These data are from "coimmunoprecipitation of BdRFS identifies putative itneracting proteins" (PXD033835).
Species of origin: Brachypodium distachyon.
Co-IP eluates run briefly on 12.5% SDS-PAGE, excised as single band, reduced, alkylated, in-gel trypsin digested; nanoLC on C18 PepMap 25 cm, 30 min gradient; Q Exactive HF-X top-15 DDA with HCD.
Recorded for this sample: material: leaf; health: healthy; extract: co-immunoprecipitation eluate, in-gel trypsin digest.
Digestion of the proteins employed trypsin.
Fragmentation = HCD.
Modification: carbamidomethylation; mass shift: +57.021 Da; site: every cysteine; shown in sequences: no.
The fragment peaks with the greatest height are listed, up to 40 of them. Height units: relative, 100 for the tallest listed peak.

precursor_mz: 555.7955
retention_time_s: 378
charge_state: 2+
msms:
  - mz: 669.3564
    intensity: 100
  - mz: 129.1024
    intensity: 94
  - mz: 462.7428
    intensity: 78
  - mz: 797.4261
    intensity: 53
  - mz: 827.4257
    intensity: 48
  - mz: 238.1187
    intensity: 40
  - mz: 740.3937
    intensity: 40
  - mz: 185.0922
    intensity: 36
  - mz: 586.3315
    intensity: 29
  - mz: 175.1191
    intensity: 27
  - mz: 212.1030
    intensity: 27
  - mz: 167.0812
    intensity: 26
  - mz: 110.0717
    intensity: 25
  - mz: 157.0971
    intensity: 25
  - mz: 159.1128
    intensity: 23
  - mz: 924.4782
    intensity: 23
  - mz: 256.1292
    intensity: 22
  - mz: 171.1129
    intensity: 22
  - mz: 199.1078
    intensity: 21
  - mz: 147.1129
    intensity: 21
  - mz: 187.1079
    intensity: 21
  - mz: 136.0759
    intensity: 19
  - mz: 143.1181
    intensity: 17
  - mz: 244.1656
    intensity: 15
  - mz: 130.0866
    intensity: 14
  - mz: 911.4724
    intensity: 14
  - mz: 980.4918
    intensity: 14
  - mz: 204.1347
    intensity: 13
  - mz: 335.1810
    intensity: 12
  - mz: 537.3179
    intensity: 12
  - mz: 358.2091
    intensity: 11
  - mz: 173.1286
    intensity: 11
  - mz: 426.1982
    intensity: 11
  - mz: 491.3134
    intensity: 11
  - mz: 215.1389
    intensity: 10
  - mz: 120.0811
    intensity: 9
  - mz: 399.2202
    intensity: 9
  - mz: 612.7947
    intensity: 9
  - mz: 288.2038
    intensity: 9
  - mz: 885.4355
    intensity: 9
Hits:
1. VSPSAPVDNPK (secure, 99%)
Modified residues: none
Chemical formula: C48H79N13O17
Mass error: +4.3 ppm
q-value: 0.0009
Protein's organism: Brachypodium distachyon
Peaks accounted for: 669.3564: y6, 129.1024: y1-H2O, 462.7428: y9 2+, 827.4257: y8, 238.1187: internal-PSA-H2O, 740.3937: y7, 159.1128: a2, 924.4782: y9, 256.1292: internal-PSA, 147.1129: y1, 187.1079: b2, 244.1656: y2, 130.0866: y1-NH3, 335.1810: y6 2+, 358.2091: y3, 426.1982: internal-PVDN